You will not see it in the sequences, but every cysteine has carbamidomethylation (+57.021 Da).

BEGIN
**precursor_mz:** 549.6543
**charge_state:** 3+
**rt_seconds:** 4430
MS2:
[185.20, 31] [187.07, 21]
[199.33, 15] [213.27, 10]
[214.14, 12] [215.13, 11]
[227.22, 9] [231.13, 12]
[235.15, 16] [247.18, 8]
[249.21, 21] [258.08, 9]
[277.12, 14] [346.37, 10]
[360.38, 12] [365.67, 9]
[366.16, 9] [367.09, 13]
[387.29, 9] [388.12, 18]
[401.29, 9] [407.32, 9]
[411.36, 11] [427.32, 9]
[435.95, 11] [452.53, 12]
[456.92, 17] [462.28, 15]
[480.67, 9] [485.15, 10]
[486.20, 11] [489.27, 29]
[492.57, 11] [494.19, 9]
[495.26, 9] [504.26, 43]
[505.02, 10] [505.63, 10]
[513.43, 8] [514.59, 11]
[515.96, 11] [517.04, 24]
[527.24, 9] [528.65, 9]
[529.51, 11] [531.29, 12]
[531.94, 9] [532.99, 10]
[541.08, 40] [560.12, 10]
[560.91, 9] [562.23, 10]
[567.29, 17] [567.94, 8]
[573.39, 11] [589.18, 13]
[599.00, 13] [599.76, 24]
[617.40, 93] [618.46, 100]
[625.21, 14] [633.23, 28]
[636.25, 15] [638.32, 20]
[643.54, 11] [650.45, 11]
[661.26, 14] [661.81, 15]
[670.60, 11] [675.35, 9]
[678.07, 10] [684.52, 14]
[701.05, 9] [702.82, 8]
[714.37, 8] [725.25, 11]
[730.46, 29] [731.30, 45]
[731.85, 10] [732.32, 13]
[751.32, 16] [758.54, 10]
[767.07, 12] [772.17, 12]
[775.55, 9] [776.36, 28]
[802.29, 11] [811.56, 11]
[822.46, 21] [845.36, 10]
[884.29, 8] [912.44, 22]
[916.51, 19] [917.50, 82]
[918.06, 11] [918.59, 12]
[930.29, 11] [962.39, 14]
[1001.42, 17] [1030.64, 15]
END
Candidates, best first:
  HPIGVLLN(deam)AITELQK [firm]
Precursor mass error: +0.5 ppm
Share of listed intensity explained: 29%
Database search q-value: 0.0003
Protein match: Protein MEMO1 (Memo1, Q91VH6)
Species: Mus musculus
Measured neutral mass: 1645.941 Da
Residues the ladder does not order: H1-P2, G4-V5, N8-A9, T11-K15
Annotated peaks:
| m/z | ion |
|---|---|
| 618.46 | y5 |
| 617.40 | b6 |
| 917.50 | y8 |
| 731.30 | y6 |
| 504.26 | b5 |
| 730.46 | b7 |
| 916.51 | b9 |
| 235.15 | b2 |
| 1030.64 | y9 |
| 650.45 | y12^2 |
| 515.96 | y9^2 |
| 714.37 | y6-NH3 |

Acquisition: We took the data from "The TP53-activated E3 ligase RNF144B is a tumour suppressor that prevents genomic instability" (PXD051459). Sample organism: Mus musculus. Sample details: material: oncogene-expressing (E1A, HRas G12V) mouse embryonic fibroblasts; genotype: control shRNA (Renilla); medium: DMEM with 10% FBS. Protease for the digest: trypsin. MS instrument: Orbitrap Eclipse | fragmentation: HCD. MS2 resolution: low (0.5 m/z tolerance).